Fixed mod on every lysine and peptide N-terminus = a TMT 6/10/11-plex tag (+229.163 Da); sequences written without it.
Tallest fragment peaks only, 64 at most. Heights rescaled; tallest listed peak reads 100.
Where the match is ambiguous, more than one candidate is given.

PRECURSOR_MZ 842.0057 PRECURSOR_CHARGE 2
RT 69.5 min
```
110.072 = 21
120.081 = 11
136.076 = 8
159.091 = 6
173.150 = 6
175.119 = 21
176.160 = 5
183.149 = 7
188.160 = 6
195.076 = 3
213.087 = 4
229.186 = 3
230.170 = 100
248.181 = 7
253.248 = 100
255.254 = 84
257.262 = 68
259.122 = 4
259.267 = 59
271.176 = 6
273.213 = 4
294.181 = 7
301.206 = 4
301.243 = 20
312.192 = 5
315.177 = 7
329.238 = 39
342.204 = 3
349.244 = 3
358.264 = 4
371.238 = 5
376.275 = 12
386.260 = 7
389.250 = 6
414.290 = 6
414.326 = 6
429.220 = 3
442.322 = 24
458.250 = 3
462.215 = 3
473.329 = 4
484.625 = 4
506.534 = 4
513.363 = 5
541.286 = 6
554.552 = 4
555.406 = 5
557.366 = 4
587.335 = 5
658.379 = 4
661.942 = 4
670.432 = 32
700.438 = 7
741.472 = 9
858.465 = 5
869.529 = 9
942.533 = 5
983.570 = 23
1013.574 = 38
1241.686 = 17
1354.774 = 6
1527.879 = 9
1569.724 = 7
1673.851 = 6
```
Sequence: VLLDAAGNPITTLR (prob. 0.99)
Monoisotopic mass: 1681.9930 Da
Explained intensity: 43%
Backbone bonds with an ion: 9 of 13
Neutral mass: 1681.997 Da
Order not shown by the fragments: A6-G7, P9-T11, T12-L13
Fragment assignments:
175.12: y1+
230.17: intact tag
271.18: y2-NH3+
294.18: PIT-H2O internal
301.24: a1+
312.19: PIT internal
329.24: b1+
342.20: LLD internal
371.24: y3-H2O+
389.25: y3+
414.33: a2+
442.32: b2+
555.41: b3+
670.43: b4+
700.44: y6+
741.47: b5+
869.53: b7+
942.53: y9+
983.57: b8+
1013.57: y10+
1241.69: y12+
1354.77: y13+

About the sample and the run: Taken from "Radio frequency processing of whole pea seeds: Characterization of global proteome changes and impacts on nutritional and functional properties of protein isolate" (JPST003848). Source species: Lathyrus oleraceus subsp. oleraceus. Sample conditions: material: seed protein isolate. Cleavage enzyme: trypsin. MS used: Q Exactive.